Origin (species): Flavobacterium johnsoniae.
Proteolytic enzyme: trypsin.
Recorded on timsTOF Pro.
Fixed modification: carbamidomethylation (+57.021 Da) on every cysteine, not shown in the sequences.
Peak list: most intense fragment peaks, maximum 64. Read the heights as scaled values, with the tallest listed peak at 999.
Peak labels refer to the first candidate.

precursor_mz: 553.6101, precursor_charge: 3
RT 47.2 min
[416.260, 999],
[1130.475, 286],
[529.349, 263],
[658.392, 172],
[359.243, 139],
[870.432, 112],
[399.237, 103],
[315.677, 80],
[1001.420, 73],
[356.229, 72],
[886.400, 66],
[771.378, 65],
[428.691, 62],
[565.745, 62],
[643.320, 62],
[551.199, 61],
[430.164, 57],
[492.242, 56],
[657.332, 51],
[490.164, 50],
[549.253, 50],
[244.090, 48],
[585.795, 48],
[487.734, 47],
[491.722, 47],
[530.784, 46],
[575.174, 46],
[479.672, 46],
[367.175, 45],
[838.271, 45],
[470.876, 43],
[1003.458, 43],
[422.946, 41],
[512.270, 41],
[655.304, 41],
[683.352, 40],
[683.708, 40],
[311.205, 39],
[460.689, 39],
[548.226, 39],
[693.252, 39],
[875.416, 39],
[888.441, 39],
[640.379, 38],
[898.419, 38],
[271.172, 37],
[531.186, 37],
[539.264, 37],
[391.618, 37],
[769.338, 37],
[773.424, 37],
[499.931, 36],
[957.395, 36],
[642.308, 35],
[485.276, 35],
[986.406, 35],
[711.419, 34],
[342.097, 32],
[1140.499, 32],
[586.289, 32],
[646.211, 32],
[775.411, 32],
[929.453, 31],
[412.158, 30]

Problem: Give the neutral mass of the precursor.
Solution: Taking the proton mass 1.00728 off the m/z and then multiplying by 3 gives 1657.808 Da.

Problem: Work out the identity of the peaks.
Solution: y_4 at 416.260, b_9 at 1130.475, y_5 at 529.349, y_6 at 658.392, y_3 at 359.243, y_8-H2O at 870.432, y_4-NH3 at 399.237, b_8 at 1001.420, b_3 at 356.229, b_7 at 886.400, b_6 at 771.378, b_9++ at 565.745, b_5 at 657.332, y_8 at 888.441, y_6-H2O at 640.379, y_2-NH3 at 271.172, internal DWND at 531.186, y_7 at 773.424

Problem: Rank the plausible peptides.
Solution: KVQDWNDDEIGAIR
Confidence: 0.99

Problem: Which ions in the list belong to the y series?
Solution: y3, y4, y5, y6, y7 and y8.

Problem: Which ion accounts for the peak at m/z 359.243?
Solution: Ion y_3 is the peak at m/z 359.243: the last 3 residues (AIR), charge 1+.